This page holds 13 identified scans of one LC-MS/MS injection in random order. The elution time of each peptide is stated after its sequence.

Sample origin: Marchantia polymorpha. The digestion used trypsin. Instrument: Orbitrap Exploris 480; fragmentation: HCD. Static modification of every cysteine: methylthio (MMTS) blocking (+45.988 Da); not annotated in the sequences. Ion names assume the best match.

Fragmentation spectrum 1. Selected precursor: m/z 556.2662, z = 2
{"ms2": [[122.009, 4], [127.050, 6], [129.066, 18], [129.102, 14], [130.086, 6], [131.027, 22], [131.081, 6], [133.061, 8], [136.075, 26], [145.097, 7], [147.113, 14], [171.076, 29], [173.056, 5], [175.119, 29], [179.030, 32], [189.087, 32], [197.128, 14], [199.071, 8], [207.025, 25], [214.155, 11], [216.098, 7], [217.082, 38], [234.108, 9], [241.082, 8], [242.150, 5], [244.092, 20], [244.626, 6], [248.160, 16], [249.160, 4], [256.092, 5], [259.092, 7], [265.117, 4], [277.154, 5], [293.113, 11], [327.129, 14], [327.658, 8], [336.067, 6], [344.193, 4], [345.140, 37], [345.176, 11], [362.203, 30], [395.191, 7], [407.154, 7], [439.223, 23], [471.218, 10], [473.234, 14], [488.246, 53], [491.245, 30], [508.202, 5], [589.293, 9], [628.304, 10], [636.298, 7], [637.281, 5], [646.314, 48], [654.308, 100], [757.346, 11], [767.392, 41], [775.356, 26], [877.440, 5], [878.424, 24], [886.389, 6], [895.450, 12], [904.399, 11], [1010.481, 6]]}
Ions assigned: 129.102 -> y1-H2O; 130.086 -> y1-NH3; 136.075 -> Imm-Y; 147.113 -> y1; 189.087 -> a2; 199.071 -> b2-H2O; 214.155 -> int QI-CO; 216.098 -> int NT; 217.082 -> b2; 242.150 -> int QI; 244.092 -> int DQ; 248.160 -> y2; 249.160 -> int IY-CO; 265.117 -> int YE-CO; 277.154 -> int IY; 293.113 -> int YE; 327.129 -> b3-H2O; 327.658 -> y5++; 344.193 -> y3-H2O; 345.140 -> b3; 345.176 -> y3-NH3; 362.203 -> y3; 407.154 -> int YEN; 439.223 -> y7-H2O++; 473.234 -> y4-H2O; 491.245 -> y4; 508.202 -> int YENT; 636.298 -> y5-H2O; 637.281 -> y5-NH3; 654.308 -> y5; 767.392 -> y6; 877.440 -> y7-H2O; 878.424 -> y7-NH3; 895.450 -> y7; 1010.481 -> y8
Possible identities:
  TDQIYENTK, very high
Eluted at 31.0 min

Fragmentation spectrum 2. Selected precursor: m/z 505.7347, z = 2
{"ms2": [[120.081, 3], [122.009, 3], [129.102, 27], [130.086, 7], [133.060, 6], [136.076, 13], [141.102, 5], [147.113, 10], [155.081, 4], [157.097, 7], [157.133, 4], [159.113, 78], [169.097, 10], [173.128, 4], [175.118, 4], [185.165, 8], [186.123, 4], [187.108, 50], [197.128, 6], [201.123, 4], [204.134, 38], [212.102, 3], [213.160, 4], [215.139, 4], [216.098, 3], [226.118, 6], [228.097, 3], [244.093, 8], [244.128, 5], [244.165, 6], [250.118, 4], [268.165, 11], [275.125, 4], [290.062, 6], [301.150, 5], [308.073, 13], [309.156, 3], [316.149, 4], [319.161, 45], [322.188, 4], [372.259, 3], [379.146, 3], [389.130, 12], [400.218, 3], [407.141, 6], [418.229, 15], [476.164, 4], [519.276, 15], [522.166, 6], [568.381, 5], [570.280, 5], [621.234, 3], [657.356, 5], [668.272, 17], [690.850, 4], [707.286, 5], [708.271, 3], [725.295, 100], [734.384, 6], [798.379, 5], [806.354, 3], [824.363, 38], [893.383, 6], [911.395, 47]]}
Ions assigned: 129.102 -> y1-H2O; 130.086 -> y1-NH3; 147.113 -> y1; 157.097 -> int VG; 159.113 -> a2; 169.097 -> b2-H2O; 173.128 -> int TV-CO; 186.123 -> y2-H2O; 187.108 -> b2; 201.123 -> int TV; 204.134 -> y2; 226.118 -> int SVG-H2O; 244.128 -> int SVG; 268.165 -> b3-H2O; 290.062 -> int GCT-H2O; 301.150 -> y3-H2O; 308.073 -> int GCT; 316.149 -> int TVD; 319.161 -> y3; 400.218 -> y4-H2O; 407.141 -> int VGCT; 418.229 -> y4; 519.276 -> y5; 668.272 -> y6; 707.286 -> y7-H2O; 708.271 -> y7-NH3; 725.295 -> y7; 806.354 -> y8-H2O; 824.363 -> y8; 893.383 -> y9-H2O; 911.395 -> y9
Possible identities:
  VSVGCTVDGK, very high
Eluted at 54.2 min

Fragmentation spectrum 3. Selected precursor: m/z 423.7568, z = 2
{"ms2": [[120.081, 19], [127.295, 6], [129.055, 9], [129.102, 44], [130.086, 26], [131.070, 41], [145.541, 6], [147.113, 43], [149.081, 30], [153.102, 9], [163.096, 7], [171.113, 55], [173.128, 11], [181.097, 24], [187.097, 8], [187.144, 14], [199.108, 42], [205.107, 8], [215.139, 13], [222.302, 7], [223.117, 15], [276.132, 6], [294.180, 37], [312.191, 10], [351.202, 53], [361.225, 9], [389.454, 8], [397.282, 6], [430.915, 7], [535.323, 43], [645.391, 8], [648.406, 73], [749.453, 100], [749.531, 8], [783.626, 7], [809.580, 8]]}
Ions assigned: 120.081 -> Imm-F; 129.102 -> y1-H2O; 130.086 -> y1-NH3; 147.113 -> y1; 171.113 -> a2; 181.097 -> b2-H2O; 187.144 -> int TL-CO; 199.108 -> b2; 215.139 -> int TL; 276.132 -> int AGF; 294.180 -> y2; 312.191 -> b3; 351.202 -> y3; 535.323 -> y5; 648.406 -> y6; 749.453 -> y7
Possible identities:
  PTLIAGFK, very high
Eluted at 68.6 min

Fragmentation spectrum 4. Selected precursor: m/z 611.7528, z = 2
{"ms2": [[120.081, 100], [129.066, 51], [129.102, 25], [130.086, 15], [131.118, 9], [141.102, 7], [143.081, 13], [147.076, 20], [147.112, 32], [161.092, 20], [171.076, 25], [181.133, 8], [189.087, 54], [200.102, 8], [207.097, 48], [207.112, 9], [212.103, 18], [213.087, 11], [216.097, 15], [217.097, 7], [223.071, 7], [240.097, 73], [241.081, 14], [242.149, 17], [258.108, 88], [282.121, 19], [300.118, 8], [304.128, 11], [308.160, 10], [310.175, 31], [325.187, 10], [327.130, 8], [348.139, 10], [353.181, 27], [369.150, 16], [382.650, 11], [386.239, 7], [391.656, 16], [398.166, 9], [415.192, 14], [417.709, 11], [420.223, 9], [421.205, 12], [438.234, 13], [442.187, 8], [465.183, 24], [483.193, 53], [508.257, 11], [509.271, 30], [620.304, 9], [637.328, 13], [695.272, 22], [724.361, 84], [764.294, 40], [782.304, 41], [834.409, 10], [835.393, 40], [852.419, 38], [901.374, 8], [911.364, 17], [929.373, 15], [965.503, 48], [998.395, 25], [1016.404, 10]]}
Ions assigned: 120.081 -> Imm-F; 189.087 -> y2-H2O; 207.097 -> y2; 282.121 -> b3; 300.118 -> int PDS; 327.130 -> int NPD; 348.139 -> b7++; 369.150 -> b4; 382.650 -> b8-H2O++; 391.656 -> b8++; 483.193 -> b5; 695.272 -> b7; 764.294 -> b8-H2O; 782.304 -> b8; 901.374 -> a9; 911.364 -> b9-H2O; 929.373 -> b9; 998.395 -> b10-H2O; 1016.404 -> b10
Possible identities:
  SGHSNPDSFSTS, very high
Eluted at 31.2 min

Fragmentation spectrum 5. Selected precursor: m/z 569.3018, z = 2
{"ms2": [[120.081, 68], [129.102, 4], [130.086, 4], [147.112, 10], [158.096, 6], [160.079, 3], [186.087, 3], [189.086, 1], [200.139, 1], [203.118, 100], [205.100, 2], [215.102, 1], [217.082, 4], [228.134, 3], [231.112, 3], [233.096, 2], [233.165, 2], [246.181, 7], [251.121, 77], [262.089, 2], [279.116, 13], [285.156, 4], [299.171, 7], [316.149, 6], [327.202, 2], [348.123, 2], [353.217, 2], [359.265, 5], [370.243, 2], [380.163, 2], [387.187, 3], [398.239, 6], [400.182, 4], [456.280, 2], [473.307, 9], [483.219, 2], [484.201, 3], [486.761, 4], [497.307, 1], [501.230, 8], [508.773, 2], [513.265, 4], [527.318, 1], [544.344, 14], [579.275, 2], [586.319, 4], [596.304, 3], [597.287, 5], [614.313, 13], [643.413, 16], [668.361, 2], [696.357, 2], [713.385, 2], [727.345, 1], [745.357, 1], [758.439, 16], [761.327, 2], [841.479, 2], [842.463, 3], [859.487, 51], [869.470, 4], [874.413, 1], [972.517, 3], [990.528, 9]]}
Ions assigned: 120.081 -> Imm-F; 129.102 -> y1-H2O; 130.086 -> y1-NH3; 147.112 -> y1; 186.087 -> int AN; 189.086 -> int TD-CO; 200.139 -> int NL-CO; 205.100 -> int MT-CO; 215.102 -> int DV; 217.082 -> int TD; 228.134 -> int NL; 233.096 -> int MT; 246.181 -> y2; 251.121 -> a2; 279.116 -> b2; 285.156 -> int VAN; 299.171 -> int ANL; 316.149 -> int TDV; 327.202 -> int NLV; 348.123 -> int MTD; 359.265 -> y3; 380.163 -> b3; 387.187 -> int TDVA; 398.239 -> int VANL; 400.182 -> int DVAN; 456.280 -> y4-NH3; 473.307 -> y4; 486.761 -> y9-H2O++; 527.318 -> y5-NH3; 544.344 -> y5; 643.413 -> y6; 758.439 -> y7; 761.327 -> b7-H2O; 841.479 -> y8-H2O; 842.463 -> y8-NH3; 859.487 -> y8; 874.413 -> b8-H2O; 972.517 -> y9-H2O; 990.528 -> y9
Possible identities:
  FMTDVANLVK, very high
Eluted at 84.2 min

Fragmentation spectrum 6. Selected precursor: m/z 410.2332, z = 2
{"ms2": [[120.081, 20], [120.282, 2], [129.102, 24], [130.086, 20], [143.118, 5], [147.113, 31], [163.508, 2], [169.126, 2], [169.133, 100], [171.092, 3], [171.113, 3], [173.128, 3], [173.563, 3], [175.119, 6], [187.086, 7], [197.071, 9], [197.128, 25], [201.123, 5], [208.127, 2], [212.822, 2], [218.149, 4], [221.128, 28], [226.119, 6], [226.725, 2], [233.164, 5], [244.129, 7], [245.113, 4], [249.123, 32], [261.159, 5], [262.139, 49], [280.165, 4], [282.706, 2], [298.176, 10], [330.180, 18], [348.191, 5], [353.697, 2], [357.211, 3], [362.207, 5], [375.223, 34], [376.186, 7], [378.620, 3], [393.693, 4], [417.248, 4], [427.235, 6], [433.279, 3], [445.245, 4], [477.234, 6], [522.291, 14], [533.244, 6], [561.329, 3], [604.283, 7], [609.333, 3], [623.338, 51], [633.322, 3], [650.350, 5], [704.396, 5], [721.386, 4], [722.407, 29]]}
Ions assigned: 120.081 -> Imm-F; 129.102 -> y1-H2O; 130.086 -> y1-NH3; 147.113 -> y1; 169.133 -> a2; 173.128 -> int VT-CO; 197.128 -> b2; 201.123 -> int VT; 221.128 -> int TF-CO; 233.164 -> int FL-CO; 244.129 -> y2-H2O; 245.113 -> y2-NH3; 249.123 -> int TF; 261.159 -> int FL; 262.139 -> y2; 280.165 -> b3-H2O; 298.176 -> b3; 330.180 -> int VTF-H2O; 348.191 -> int VTF; 357.211 -> y3-H2O; 362.207 -> int TFL; 375.223 -> y3; 376.186 -> int FLD; 417.248 -> a4; 427.235 -> b4-H2O; 445.245 -> b4; 477.234 -> int TFLD; 522.291 -> y4; 623.338 -> y5; 704.396 -> y6-H2O; 722.407 -> y6
Possible identities:
  PVTFLDK, very high
Eluted at 57.8 min

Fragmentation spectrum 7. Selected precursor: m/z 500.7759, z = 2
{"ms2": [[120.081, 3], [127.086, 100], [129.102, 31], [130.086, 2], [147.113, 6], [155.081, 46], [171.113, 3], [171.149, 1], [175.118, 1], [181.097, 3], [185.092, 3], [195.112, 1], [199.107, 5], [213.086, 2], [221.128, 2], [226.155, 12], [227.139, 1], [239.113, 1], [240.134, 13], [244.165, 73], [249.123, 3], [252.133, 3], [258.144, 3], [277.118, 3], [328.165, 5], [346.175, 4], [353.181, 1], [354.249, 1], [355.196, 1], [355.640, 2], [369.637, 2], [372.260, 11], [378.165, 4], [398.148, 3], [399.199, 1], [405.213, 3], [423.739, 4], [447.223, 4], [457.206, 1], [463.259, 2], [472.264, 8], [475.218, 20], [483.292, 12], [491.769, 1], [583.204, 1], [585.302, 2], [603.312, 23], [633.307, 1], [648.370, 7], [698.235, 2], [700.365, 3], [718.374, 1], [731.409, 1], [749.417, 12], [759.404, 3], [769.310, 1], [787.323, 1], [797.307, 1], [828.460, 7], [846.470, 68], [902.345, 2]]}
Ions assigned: 120.081 -> Imm-F; 127.086 -> a2; 129.102 -> y1-H2O; 130.086 -> y1-NH3; 147.113 -> y1; 155.081 -> b2; 171.113 -> int PT-CO; 181.097 -> int PT-H2O; 195.112 -> int PP; 199.107 -> int PT; 221.128 -> int TF-CO; 226.155 -> y2-H2O; 227.139 -> y2-NH3; 240.134 -> int EK-H2O; 244.165 -> y2; 249.123 -> int TF; 252.133 -> b3; 258.144 -> int EK; 277.118 -> int FE; 328.165 -> int PTF-H2O; 346.175 -> int PTF; 353.181 -> b4; 354.249 -> y3-H2O; 355.196 -> int EKP; 372.260 -> y3; 378.165 -> int TFE; 405.213 -> int FEK; 423.739 -> y7++; 463.259 -> y8-H2O++; 472.264 -> y8++; 475.218 -> int PTFE; 483.292 -> y4-H2O; 491.769 -> prec-H2O++; 603.312 -> int PTFEK; 648.370 -> y5; 700.365 -> int PPTFEK; 731.409 -> y6-H2O; 749.417 -> y6; 828.460 -> y7-H2O; 846.470 -> y7
Possible identities:
  GPPTFEKPK, very high
Eluted at 35.1 min

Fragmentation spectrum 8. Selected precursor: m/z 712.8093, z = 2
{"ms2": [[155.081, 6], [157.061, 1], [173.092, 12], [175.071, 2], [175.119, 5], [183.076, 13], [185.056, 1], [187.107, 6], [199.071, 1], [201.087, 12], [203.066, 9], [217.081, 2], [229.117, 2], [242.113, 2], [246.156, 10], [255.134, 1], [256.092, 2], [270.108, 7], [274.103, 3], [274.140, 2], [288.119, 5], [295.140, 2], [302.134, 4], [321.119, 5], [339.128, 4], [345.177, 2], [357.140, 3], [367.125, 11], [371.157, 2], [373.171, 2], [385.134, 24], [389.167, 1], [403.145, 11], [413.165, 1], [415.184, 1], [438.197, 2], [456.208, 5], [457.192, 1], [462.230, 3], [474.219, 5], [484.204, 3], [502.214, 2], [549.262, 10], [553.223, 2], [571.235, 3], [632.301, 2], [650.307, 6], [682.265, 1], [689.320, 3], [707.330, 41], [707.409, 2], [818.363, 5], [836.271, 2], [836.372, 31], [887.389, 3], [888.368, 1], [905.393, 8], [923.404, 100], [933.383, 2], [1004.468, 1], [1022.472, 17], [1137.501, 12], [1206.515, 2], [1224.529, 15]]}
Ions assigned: 157.061 -> int SS-H2O; 173.092 -> a2; 175.071 -> int SS; 175.119 -> y1; 183.076 -> b2-H2O; 185.056 -> int SD-H2O; 187.107 -> int VS; 199.071 -> int SE-H2O; 201.087 -> b2; 203.066 -> int SD; 217.081 -> int SE; 246.156 -> y2; 256.092 -> int ASD-H2O; 270.108 -> b3-H2O; 274.103 -> int ASD; 288.119 -> b3; 302.134 -> int SDV; 373.171 -> int ASDV; 385.134 -> b4-H2O; 389.167 -> int SDVS; 403.145 -> b4; 462.230 -> y4; 474.219 -> a5; 484.204 -> b5-H2O; 502.214 -> b5; 549.262 -> y5; 571.235 -> b6-H2O; 632.301 -> y6-H2O; 650.307 -> y6; 689.320 -> y7-H2O; 707.330 -> y7; 818.363 -> y8-H2O; 836.372 -> y8; 905.393 -> y9-H2O; 923.404 -> y9; 1004.468 -> y10-H2O; 1022.472 -> y10; 1137.501 -> y11; 1206.515 -> y12-H2O; 1224.529 -> y12
Possible identities:
  EASDVSEGTSSEAR, very high
Eluted at 23.9 min

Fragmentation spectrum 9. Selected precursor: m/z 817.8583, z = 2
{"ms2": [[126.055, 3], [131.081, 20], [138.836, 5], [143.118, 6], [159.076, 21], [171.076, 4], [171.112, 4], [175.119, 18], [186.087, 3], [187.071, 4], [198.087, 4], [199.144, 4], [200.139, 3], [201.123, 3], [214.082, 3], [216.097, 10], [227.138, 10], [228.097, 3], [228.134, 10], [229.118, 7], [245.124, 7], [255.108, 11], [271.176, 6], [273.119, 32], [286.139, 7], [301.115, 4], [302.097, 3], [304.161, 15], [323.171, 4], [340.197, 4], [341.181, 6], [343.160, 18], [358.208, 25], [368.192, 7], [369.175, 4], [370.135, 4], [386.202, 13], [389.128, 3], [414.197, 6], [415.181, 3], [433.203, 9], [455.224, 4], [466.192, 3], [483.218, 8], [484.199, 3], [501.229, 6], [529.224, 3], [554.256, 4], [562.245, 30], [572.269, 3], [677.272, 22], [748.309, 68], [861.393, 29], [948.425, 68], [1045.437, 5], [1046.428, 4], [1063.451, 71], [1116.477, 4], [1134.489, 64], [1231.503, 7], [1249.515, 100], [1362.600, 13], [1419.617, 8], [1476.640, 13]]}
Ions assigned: 131.081 -> a2; 143.118 -> int GL-CO; 159.076 -> b2; 171.112 -> int GL; 175.119 -> y1; 186.087 -> int AGG; 187.071 -> int DA; 198.087 -> b3-H2O; 201.123 -> int SI; 216.097 -> b3; 228.134 -> int GGL; 229.118 -> int LD; 245.124 -> a4; 255.108 -> b4-H2O; 273.119 -> b4; 286.139 -> int GLD; 302.097 -> int DAD; 304.161 -> y2; 343.160 -> int GGLD; 358.208 -> a5; 368.192 -> b5-H2O; 386.202 -> b5; 389.128 -> int DADS; 415.181 -> int LDAD; 433.203 -> y3; 483.218 -> b6-H2O; 501.229 -> b6; 554.256 -> b7-H2O; 562.245 -> y4; 572.269 -> b7; 677.272 -> y5; 748.309 -> y6; 861.393 -> y7; 948.425 -> y8; 1045.437 -> y9-H2O; 1046.428 -> y9-NH3; 1063.451 -> y9; 1116.477 -> y10-H2O; 1134.489 -> y10; 1231.503 -> y11-H2O; 1249.515 -> y11; 1362.600 -> y12; 1419.617 -> y13; 1476.640 -> y14
Possible identities:
  SAGGLDADSIADEEER, very high
Eluted at 63.1 min

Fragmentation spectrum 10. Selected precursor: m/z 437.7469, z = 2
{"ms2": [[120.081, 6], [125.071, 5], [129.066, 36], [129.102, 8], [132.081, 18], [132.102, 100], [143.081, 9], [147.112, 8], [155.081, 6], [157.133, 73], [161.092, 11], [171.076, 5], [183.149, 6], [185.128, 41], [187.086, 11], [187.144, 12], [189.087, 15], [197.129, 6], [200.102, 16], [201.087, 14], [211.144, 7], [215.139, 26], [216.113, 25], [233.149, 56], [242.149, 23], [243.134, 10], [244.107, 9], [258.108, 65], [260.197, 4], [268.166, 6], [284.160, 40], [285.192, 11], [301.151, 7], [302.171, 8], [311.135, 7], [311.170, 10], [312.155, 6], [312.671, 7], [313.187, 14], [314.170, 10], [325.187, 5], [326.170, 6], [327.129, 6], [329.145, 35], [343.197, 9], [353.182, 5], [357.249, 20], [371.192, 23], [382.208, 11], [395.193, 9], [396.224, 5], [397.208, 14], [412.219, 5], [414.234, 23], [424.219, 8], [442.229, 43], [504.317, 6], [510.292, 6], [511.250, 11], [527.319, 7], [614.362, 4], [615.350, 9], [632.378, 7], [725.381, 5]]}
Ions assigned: 132.102 -> y1; 157.133 -> a2; 185.128 -> b2; 200.102 -> int AGA; 215.139 -> y2-H2O; 233.149 -> y2; 242.149 -> b3; 258.108 -> int GAE; 285.192 -> a4; 302.171 -> y3-H2O; 313.187 -> b4; 314.170 -> int AEL; 329.145 -> int AGAE; 371.192 -> int GAEL; 414.234 -> a5; 424.219 -> b5-H2O; 442.229 -> b5; 725.381 -> b8-H2O
Possible identities:
  LAGAELSTL, very high
Eluted at 84.1 min

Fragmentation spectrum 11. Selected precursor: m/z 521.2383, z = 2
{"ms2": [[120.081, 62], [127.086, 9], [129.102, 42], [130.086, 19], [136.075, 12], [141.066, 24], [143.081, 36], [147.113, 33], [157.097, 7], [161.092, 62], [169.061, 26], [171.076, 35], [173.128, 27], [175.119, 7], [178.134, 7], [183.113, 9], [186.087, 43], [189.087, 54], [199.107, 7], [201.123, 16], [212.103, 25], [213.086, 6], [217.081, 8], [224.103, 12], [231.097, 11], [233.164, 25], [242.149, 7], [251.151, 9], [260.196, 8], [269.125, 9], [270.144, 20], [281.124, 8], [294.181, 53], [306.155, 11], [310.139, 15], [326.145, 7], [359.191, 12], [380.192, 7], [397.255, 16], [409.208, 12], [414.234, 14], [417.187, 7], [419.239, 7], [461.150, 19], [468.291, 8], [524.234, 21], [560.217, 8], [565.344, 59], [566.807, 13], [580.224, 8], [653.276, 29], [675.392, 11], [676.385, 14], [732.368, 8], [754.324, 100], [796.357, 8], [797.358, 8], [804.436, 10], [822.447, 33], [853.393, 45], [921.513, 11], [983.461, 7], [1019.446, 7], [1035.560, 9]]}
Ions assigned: 120.081 -> Imm-F; 129.102 -> y1-H2O; 130.086 -> y1-NH3; 147.113 -> y1; 161.092 -> a2; 171.076 -> b2-H2O; 173.128 -> int TV-CO; 183.113 -> int TV-H2O; 189.087 -> b2; 201.123 -> int TV; 213.086 -> int TE-H2O; 231.097 -> int TE; 270.144 -> b3-H2O; 294.181 -> y2; 409.208 -> y3; 461.150 -> int TEDD; 524.234 -> y4; 653.276 -> y5; 754.324 -> y6; 853.393 -> y7
Possible identities:
  STVTEDDFK, very high
Eluted at 41.7 min

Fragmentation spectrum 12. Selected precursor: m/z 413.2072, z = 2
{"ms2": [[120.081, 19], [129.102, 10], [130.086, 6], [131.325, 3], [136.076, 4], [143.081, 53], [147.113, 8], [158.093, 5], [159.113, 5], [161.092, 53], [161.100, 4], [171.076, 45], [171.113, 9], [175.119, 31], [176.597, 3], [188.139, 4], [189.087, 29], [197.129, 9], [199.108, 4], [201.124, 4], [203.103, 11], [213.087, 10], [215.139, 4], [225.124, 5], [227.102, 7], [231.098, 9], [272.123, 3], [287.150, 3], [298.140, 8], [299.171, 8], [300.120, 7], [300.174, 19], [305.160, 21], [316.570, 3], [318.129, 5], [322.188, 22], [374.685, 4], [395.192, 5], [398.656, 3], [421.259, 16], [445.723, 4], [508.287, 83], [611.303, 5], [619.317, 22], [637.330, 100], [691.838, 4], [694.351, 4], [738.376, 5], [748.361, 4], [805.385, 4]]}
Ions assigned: 120.081 -> Imm-F; 158.093 -> y1-NH3; 161.092 -> a2; 171.076 -> b2-H2O; 175.119 -> y1; 189.087 -> b2; 203.103 -> int TE-CO; 213.087 -> int TE-H2O; 231.098 -> int TE; 300.120 -> b3-H2O; 305.160 -> y2-NH3; 318.129 -> b3; 322.188 -> y2; 421.259 -> y3; 508.287 -> y4; 619.317 -> y5-H2O; 637.330 -> y5; 738.376 -> y6
Possible identities:
  STESVFR, very high
Eluted at 37.3 min

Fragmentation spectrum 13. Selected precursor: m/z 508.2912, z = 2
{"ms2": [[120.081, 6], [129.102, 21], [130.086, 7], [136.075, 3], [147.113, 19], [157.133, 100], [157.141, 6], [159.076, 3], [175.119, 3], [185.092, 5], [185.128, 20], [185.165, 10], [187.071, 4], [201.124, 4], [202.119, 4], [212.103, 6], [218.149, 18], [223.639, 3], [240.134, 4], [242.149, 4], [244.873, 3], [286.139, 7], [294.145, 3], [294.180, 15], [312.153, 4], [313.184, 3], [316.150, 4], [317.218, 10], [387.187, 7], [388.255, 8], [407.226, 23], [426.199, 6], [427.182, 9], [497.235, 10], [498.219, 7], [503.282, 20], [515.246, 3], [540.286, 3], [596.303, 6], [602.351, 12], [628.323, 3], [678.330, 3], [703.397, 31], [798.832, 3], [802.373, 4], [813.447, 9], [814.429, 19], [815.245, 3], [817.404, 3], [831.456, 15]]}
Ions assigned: 129.102 -> y1-H2O; 130.086 -> y1-NH3; 147.113 -> y1; 157.133 -> a2; 159.076 -> int DA-CO; 185.128 -> b2; 187.071 -> int DA; 201.124 -> y2-NH3; 218.149 -> y2; 242.149 -> int IQ; 286.139 -> int VDA; 313.184 -> b3; 316.150 -> int TVD; 317.218 -> y3; 387.187 -> int TVDA; 388.255 -> y4; 407.226 -> y8-H2O++; 503.282 -> y5; 602.351 -> y6; 628.323 -> b6; 703.397 -> y7; 813.447 -> y8-H2O; 814.429 -> y8-NH3; 831.456 -> y8
Possible identities:
  AIQTVDAVAK, very high
Eluted at 39.6 min